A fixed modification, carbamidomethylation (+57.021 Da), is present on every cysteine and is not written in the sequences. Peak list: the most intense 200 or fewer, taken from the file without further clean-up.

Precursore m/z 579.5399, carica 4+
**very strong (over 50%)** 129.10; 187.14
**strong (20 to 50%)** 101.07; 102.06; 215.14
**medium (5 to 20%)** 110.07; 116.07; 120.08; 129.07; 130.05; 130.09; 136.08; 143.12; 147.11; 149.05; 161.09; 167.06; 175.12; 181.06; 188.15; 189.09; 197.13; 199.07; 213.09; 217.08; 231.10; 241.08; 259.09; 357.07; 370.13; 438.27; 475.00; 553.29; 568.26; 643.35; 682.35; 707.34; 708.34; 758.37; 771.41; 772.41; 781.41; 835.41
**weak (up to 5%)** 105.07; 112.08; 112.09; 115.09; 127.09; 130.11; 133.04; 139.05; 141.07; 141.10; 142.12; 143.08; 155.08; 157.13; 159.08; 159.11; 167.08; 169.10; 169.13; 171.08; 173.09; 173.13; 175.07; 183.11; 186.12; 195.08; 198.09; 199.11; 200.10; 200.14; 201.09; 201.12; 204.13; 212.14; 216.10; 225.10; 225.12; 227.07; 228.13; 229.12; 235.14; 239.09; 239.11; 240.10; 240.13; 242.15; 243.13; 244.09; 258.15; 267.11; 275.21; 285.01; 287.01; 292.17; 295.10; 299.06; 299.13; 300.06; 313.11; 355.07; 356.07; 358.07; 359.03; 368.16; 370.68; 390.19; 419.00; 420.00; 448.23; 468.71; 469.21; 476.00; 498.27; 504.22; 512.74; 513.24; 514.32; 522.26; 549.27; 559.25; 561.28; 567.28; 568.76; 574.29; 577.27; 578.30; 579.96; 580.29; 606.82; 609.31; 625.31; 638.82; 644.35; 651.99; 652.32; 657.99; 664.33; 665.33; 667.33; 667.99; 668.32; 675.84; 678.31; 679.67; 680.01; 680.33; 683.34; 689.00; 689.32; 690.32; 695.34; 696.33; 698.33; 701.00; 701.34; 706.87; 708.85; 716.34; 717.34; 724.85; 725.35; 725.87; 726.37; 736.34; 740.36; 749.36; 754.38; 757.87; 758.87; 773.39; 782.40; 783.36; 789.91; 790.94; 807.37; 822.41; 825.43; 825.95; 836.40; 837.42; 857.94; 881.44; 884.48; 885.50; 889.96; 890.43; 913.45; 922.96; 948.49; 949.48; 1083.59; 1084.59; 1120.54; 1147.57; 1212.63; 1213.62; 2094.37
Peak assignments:
- 147.11: y1 +K
- 707.34: y5
- 835.41: y6 +Q
- 948.49: y7 +I
- 1147.57: y9 +AQ
- 574.29: y9^2+
- 638.82: y10^2+ +E
- 757.87: y12^2+ +TH
- 657.99: y16^3+
- 701.00: y17^3+ +E
- 215.14: b2 +TL
- 390.19: b10^3+
- 129.10: y1-H2O
- 130.09: y1-NH3
- 258.15: y2-NH3
- 561.28: y4-NH3
- 643.35: y5-CH4SO
- 689.32: y5-H2O
- 771.41: y6-CH4SO
- 1083.59: y9-CH4SO
- 1212.63: y10-CH4SO
- 606.82: y10-CH4SO^2+
- 725.87: y12-CH4SO^2+
- 749.36: y12-NH3^2+
- 913.45: y15-NH3^2+
- 197.13: b2-H2O
- 187.14: a2
- 368.16: int(THE)
- 101.07: immonium Q
- 102.06: immonium E
- 110.07: immonium H
- 112.09: immonium R-NH3
- 130.11: y1-H2O iso1
- 188.15: a2 iso1
- 644.35: y5-CH4SO iso1
- 690.32: y5-H2O iso1
- 701.34: y17^3+ iso1
- 726.37: y12-CH4SO^2+ iso1
- 772.41: y6-CH4SO iso1
- 836.40: y6 iso1
- 1084.59: y9-CH4SO iso1
ID: TLEEEAKTHEAQIQEM(+15.99)RQK (0.90)
Modified residues: oxidation on M16
Elemental formula: C95H159N29O36S
Theoretical neutral mass: 2314.1223 Da
Intensity explained: 46%
Species: Homo sapiens

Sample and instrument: The sample material stems from Homo sapiens. Recorded for this sample: material: peripheral blood mononuclear cells; treatment: inflammatory stimulation plus dexamethasone; extract: cytoplasmic proteins. Proteins were subjected to digestion with trypsin. The spectra were recorded with HCD fragmentation.